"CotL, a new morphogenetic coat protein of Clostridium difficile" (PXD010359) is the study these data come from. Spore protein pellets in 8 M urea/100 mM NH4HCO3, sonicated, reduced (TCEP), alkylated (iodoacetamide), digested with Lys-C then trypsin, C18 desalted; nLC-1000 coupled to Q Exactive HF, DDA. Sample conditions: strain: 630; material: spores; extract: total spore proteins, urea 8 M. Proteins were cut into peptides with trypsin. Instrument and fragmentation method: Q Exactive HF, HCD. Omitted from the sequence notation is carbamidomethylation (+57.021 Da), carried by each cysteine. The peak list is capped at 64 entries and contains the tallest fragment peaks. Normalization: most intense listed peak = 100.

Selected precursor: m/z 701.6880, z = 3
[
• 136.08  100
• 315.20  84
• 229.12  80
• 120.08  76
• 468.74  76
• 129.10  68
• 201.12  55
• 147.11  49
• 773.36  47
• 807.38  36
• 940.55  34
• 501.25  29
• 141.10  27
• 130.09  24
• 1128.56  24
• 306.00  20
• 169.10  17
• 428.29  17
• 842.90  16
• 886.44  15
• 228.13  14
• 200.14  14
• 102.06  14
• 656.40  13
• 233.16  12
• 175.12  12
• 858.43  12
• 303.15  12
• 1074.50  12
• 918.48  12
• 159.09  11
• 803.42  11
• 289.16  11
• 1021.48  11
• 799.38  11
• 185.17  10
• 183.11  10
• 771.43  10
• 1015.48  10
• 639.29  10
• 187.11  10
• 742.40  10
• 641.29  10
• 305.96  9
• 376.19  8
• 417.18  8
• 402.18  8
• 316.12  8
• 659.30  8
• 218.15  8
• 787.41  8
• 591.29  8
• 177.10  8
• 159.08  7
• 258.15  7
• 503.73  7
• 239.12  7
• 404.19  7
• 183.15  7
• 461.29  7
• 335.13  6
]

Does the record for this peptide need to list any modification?
No, nothing to report.

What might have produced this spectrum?
THYVSANLEEATMEVLPAK
Probability correct: 0.99

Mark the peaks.
  102.06 imm E
  129.10 y1-H2O
  130.09 y1-NH3
  136.08 imm Y
  147.11 y1
  200.14 y2-H2O
  201.12 y2-NH3
  218.15 y2
  239.12 b2
  258.15 int. VSA
  315.20 y3
  402.18 b3
  428.29 y4
  501.25 b4
  656.40 y6
  773.36 b7
  886.44 b8

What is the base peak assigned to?
The peak at m/z 136.08 is imm Y: the immonium ion of tyrosine.

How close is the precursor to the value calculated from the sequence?
m/z calculated: 701.6857. Resulting error: +3.2 ppm.

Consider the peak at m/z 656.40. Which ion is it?
m/z 656.40: y6, the last 6 residues (EVLPAK), charge 1+.